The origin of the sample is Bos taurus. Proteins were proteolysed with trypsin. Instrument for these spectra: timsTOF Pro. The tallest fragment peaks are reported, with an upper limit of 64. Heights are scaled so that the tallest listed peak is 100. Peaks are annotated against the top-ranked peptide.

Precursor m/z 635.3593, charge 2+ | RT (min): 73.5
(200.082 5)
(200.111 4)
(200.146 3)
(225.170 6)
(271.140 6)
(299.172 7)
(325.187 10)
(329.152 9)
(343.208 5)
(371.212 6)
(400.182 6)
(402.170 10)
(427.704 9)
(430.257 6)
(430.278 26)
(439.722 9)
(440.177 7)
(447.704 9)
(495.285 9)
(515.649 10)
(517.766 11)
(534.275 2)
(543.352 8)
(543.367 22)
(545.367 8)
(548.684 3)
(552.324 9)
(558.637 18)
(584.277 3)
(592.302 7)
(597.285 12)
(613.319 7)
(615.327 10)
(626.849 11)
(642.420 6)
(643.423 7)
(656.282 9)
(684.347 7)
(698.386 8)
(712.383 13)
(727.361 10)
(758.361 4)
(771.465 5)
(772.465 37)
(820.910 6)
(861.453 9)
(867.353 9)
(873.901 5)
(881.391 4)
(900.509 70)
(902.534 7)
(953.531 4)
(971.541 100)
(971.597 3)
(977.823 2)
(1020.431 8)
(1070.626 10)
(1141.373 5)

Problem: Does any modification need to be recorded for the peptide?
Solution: No modification to report.

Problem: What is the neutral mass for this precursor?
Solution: The expression (m/z − 1.00728) × 2 evaluates to 1268.704 Da.

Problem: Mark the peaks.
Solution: y4 430.278; y5 543.367; y6 642.420; y7 771.465; y8 900.509; y9 971.541; y10 1070.626; b4 299.172; b8 727.361; y9-H2O 953.531; p-NH3²⁺ 626.849

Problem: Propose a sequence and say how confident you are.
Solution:
  AGAVAEEVLAAIR (prob. 0.99)

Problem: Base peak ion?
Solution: m/z 971.541 is due to y9, that is, the last 9 residues (AEEVLAAIR), charge 1+.

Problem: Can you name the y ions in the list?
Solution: y4, y5, y6, y7, y8, y9 and y10.

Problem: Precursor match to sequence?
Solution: Referenced to the computed m/z of 635.3617, the error is -3.8 ppm.

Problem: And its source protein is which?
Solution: ATP binding cassette subfamily B member 1 (ABCB1, A0A3Q1MAB2), residues 250 to 262.